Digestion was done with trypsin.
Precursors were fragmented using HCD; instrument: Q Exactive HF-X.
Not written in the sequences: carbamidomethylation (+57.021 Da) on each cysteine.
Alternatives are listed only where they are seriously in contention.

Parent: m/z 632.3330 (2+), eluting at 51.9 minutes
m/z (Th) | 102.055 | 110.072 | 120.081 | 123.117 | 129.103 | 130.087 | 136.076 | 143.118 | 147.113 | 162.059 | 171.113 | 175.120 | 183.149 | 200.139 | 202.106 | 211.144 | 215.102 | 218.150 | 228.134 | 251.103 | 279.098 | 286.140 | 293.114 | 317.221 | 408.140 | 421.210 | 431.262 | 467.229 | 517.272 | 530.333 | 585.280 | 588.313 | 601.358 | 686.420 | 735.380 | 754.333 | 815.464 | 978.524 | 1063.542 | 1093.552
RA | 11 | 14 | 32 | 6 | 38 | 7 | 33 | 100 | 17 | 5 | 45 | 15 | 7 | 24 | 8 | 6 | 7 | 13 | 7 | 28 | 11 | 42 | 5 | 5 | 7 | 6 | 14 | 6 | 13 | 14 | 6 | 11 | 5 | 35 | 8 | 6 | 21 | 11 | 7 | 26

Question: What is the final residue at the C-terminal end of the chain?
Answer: K, lysine.

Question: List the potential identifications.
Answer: AVDYEGVVNVAK
P(correct): 99%

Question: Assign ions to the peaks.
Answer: [(102.055, "immonium E"), (129.103, "y1-H2O"), (130.087, "y1-NH3"), (136.076, "immonium Y"), (143.118, "a2"), (147.113, "y1"), (171.113, "b2"), (200.139, "y2-H2O"), (215.102, "int. VD"), (218.150, "y2"), (251.103, "int. DY-CO"), (279.098, "int. DY"), (286.140, "b3"), (293.114, "int. YE"), (317.221, "y3"), (408.140, "int. DYE"), (431.262, "y4"), (530.333, "y5"), (686.420, "y7"), (815.464, "y8"), (978.524, "y9"), (1093.552, "y10")]

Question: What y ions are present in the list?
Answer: y1, y2, y3, y4, y5, y7, y8, y9 and y10.

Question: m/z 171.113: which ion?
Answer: The peak at m/z 171.113 comes from b2, that is, the first 2 residues (AV), charge 1+.

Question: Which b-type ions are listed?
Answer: b2 and b3.